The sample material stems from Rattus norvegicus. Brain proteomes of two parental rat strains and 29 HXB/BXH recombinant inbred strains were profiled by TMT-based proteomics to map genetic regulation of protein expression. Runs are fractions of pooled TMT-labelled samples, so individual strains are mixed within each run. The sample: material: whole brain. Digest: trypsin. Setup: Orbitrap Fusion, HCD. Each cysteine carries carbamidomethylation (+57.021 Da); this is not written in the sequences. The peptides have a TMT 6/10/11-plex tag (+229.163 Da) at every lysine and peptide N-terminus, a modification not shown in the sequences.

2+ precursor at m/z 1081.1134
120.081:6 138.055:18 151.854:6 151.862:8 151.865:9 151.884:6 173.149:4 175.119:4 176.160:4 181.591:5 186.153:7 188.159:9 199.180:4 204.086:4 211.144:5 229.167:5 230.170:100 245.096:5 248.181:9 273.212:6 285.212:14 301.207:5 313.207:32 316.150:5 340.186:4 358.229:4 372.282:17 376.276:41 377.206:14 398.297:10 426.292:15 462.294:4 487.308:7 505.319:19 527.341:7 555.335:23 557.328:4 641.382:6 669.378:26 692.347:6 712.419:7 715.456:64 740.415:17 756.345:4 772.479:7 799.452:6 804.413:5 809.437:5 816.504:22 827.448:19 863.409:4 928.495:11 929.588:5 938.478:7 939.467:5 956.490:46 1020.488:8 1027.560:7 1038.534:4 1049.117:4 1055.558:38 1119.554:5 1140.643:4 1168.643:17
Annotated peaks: 376.28 y1 +K, 505.32 y2 +E, 715.46 y4 +PL, 816.50 y5 +T, 929.59 y6 +I, 377.21 b1 +M[Oxidation], 804.41 b5, 1020.49 b7 +SE, 1119.55 b8 +V, 487.31 y2-H2O, 426.29 b2-CH4SO, 555.34 b3-CH4SO, 669.38 b4-CH4SO, 740.42 b5-CH4SO, 827.45 b6-CH4SO, 956.49 b7-CH4SO, 1055.56 b8-CH4SO, 1168.64 b9-CH4SO, 462.29 a2, 1049.12 precursor-CH4SO++, 316.15 int SEV, 340.19 int PLE, 230.17 whole tag
Peptide call: M[Oxidation]IENASEVLITPLEK
Match confidence: confident
Alternatives: none close
Elemental formula: C90[13C]8H167N19[15N]2O30S; Theoretical neutral mass: 2160.2118 Da; Mass error: +0.2 ppm; Share of listed intensity explained: 63%; Bonds covered: 9 of 14; Protein match: Rho GTPase-activating protein 26 (Arhgap26, A0A8I6APL5); Precursor neutral mass: 2160.212 Da; Stretches of unproven order: I2-A5, S6-E7, P12-L13